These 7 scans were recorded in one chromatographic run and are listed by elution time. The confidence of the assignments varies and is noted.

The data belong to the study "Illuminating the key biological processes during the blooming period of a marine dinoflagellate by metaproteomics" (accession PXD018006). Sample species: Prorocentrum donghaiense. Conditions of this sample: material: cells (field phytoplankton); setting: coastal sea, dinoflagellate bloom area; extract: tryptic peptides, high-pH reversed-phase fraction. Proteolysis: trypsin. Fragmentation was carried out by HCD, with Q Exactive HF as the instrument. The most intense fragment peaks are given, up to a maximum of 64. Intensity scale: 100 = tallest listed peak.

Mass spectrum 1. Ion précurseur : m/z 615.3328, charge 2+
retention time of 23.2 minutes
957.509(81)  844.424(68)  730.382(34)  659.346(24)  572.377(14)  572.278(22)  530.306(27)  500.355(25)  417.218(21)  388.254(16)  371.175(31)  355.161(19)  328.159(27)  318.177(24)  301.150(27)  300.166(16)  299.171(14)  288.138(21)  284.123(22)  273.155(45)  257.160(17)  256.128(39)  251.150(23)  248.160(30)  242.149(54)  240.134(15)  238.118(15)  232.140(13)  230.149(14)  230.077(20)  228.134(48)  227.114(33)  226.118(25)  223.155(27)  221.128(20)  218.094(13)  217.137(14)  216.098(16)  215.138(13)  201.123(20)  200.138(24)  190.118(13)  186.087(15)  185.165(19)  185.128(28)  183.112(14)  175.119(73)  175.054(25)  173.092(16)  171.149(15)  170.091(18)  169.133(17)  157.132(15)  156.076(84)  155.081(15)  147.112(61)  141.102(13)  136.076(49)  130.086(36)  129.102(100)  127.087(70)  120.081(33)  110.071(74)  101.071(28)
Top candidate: TK(+43.01)LNAELANGR (weak, 60%) / (+43.01)-TKLNAELANGR (very weak, 15%) / (+43.01)-TKLNAEIANGR (very weak, 10%)
Neutral mass: 1228.651 Da
Peak annotations (first sequence): y1 175.12, y2 232.14, y4 417.22, y5 530.31, y6 659.35, y7 730.38, y8 844.42, y9 957.51, b2 273.16, b2-17 256.13, int(LNA) 299.17

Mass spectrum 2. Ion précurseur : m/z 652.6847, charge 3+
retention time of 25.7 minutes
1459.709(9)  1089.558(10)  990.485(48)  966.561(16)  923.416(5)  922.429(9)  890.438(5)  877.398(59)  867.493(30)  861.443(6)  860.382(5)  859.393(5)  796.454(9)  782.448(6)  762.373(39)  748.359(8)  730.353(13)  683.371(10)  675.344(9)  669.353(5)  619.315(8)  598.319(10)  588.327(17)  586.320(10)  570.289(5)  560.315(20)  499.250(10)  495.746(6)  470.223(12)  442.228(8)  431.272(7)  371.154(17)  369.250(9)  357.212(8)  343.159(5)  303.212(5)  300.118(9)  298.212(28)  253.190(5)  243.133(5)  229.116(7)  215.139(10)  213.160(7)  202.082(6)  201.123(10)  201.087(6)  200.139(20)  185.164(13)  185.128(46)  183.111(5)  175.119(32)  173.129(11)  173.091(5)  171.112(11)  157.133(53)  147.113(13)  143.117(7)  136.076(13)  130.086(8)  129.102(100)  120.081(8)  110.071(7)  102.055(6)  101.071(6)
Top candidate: unknown
Neutral mass: 1955.032 Da

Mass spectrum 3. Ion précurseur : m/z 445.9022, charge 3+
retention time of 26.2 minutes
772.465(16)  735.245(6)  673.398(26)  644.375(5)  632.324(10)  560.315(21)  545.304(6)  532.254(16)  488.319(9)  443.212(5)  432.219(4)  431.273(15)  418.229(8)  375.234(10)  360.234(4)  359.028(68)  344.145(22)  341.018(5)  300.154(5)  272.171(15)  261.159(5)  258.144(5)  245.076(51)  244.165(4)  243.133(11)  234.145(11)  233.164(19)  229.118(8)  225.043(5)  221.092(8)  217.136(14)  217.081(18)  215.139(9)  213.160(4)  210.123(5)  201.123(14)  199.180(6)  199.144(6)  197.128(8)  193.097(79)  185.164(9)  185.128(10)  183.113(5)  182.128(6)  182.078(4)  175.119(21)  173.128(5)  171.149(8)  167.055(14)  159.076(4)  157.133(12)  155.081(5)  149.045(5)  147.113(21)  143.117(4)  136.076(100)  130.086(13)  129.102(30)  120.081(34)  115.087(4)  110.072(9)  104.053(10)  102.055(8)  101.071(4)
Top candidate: GYDEVVLEAGRK (very strong, 99%)
PTMs: none
Theoretical neutral mass: 1334.6830 Da
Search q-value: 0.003
Neutral mass: 1334.685 Da
Peak annotations: y1 147.11, y3 360.23, y4 431.27, y5 560.32, y6 673.40, y7 772.47, b2 221.09, y1-18 129.10, y1-17 130.09, a2 193.10, int(DEV) 344.15, int(DEVV) 443.21, immonium E 102.06, immonium Y 136.08

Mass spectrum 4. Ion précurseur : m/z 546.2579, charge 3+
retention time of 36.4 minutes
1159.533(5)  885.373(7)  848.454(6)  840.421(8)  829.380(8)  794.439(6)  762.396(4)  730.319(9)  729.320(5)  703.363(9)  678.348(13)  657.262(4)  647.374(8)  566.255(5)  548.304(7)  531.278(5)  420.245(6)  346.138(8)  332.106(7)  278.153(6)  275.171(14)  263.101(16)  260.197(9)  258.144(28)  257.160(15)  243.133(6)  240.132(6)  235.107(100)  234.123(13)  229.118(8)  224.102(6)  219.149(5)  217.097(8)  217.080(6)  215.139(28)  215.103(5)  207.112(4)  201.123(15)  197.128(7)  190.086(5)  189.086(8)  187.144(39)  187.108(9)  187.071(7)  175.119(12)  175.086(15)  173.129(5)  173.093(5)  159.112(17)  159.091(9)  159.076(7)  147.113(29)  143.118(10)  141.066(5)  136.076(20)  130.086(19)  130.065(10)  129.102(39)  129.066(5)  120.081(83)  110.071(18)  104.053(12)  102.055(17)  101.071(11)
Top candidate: DFTISTMHAELDQK as its M+1 isotope (strong, 90%)
PTMs: none
Theoretical neutral mass: 1634.7610 Da
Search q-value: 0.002
Neutral mass: 1635.752 Da (M+1 peak)
Peak annotations: y1 147.11, y2 275.17, y6 703.36, y7 840.42, y10 1159.53, b2 263.10, y1-18 129.10, y1-17 130.09, y2-18 257.16, y2-17 258.14, b3-18 346.14, a2 235.11, int(IS-28) 173.13, int(TI-28) 187.14, int(ST) 189.09, int(TI-18) 197.13, int(IS) 201.12, int(TI) 215.14, int(LD) 229.12, int(EL) 243.13, immonium Q 101.07, immonium E 102.06, immonium M 104.05, immonium H 110.07, immonium F 120.08

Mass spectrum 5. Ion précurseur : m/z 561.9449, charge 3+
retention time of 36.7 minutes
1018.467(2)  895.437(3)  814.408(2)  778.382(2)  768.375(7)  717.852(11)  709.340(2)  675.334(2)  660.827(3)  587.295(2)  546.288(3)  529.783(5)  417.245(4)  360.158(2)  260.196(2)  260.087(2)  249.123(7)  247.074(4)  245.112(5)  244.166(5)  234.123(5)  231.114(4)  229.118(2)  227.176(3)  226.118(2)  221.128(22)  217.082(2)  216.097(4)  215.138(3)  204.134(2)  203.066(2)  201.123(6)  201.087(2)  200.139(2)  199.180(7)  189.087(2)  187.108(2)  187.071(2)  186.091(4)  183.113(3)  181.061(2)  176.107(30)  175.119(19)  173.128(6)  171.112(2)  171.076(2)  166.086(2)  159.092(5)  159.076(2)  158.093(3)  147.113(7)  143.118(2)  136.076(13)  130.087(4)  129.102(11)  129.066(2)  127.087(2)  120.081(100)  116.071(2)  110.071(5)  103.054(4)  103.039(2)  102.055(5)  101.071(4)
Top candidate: FTNFDQVREEIER as its M+1 isotope (very strong, 99%)
PTMs: none
Theoretical neutral mass: 1681.8060 Da
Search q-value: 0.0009
Neutral mass: 1682.813 Da (M+1 peak)
Peak annotations: y1 175.12, y3 417.25, y4 546.29, y5 675.33, y8^2 529.78, y9^2 587.30, y10^2 660.83, y11^2 717.85, y12^2 768.38, b2 249.12, y1-17 158.09, y6-17 814.41, y11-17^2 709.34, b2-18 231.11, a2 221.13, int(TN) 216.10, immonium Q 101.07, immonium E 102.06, immonium F 120.08

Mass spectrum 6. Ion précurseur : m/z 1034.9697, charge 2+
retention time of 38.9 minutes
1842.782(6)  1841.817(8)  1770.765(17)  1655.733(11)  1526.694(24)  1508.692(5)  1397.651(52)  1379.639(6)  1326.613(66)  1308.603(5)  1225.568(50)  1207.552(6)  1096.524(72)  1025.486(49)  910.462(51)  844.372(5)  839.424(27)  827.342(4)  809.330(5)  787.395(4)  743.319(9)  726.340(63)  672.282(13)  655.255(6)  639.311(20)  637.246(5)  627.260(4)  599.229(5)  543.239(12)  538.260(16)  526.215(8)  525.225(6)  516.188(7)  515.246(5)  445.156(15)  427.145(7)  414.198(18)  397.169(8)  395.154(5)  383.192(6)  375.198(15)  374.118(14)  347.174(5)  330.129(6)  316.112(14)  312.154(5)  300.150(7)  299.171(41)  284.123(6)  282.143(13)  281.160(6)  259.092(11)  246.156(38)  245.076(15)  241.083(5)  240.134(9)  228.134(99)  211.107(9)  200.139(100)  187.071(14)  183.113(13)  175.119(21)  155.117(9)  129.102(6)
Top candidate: unidentified
Neutral mass: 2067.925 Da

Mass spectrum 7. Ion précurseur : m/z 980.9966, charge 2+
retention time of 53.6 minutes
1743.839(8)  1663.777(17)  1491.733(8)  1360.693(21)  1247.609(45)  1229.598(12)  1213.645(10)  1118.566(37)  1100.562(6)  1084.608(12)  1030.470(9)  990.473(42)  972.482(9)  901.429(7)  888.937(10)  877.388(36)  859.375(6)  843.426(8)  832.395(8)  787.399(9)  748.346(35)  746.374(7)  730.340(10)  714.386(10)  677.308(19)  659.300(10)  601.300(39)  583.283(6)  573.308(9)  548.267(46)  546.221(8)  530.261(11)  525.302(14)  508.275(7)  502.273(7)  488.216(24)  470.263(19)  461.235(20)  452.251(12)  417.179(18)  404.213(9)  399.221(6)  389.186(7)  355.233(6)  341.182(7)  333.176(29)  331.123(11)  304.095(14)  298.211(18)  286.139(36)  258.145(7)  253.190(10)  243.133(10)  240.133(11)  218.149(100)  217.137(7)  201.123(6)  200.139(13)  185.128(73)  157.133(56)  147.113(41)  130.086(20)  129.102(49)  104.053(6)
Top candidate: LIQDMIEKLESEAGADAK (very strong, 99%)
PTMs: none
Theoretical neutral mass: 1959.9823 Da
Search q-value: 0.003
Neutral mass: 1959.979 Da
Peak annotations: y1 147.11, y2 218.15, y3 333.18, y4 404.21, y5 461.24, y8 748.35, y9 877.39, y10 990.47, y11 1118.57, y12 1247.61, y13 1360.69, y14 1491.73, y14^2 746.37, b3 355.23, b4 470.26, b5 601.30, b6 714.39, b7 843.43, b9 1084.61, b10 1213.65, b16 1743.84, y1-18 129.10, y1-17 130.09, y2-18 200.14, y2-17 201.12, y8-18 730.34, y9-18 859.38, y11-18 1100.56, y12-18 1229.60, b4-18 452.25, a5 573.31, precursor-17^2 972.48, int(EK-18) 240.13, int(IE) 243.13, int(EK) 258.15, int(IQDM) 488.22, immonium M 104.05